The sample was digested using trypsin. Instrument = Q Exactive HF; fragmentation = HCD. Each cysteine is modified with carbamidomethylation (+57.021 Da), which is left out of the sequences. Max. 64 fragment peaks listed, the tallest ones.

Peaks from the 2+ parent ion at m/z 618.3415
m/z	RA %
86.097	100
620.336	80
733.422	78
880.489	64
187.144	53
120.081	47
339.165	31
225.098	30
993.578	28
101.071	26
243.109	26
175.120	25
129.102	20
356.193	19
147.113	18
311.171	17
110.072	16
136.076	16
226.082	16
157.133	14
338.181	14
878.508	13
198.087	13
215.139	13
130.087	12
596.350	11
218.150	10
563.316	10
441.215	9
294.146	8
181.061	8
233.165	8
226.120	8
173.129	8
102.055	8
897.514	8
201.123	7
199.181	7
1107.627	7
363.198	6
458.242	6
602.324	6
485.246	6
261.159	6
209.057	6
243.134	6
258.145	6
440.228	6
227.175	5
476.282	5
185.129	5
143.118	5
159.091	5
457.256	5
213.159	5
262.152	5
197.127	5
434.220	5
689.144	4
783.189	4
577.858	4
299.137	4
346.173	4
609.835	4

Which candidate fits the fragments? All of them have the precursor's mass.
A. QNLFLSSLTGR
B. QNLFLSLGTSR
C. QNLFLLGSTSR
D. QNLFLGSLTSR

D
Matching b and y ions: 8 for A, 10 for B, 10 for C and 12 for D.

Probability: 99%
Ion assignments:
| m/z | ion |
|---|---|
| 86.097 | imm L/I |
| 101.071 | a(1) |
| 120.081 | imm F |
| 173.129 | int SL-CO |
| 175.120 | y(1) |
| 187.144 | int LT-CO |
| 197.127 | int LT-H2O |
| 201.123 | int SL |
| 215.139 | int LT |
| 225.098 | b(2)-H2O |
| 226.082 | b(2)-NH3 |
| 233.165 | int LF-CO |
| 243.109 | b(2) |
| 258.145 | int LGS |
| 261.159 | int LF |
| 262.152 | y(2) |
| 338.181 | b(3)-H2O |
| 339.165 | b(3)-NH3 |
| 346.173 | y(3)-NH3 |
| 356.193 | b(3) |
| 363.198 | y(3) |
| 476.282 | y(4) |
| 485.246 | b(4)-H2O |
| 563.316 | y(5) |
| 602.324 | y(6)-H2O |
| 609.835 | precursor-NH3 2+ |
| 620.336 | y(6) |
| 733.422 | y(7) |
| 880.489 | y(8) |
| 993.578 | y(9) |
| 1107.627 | y(10) |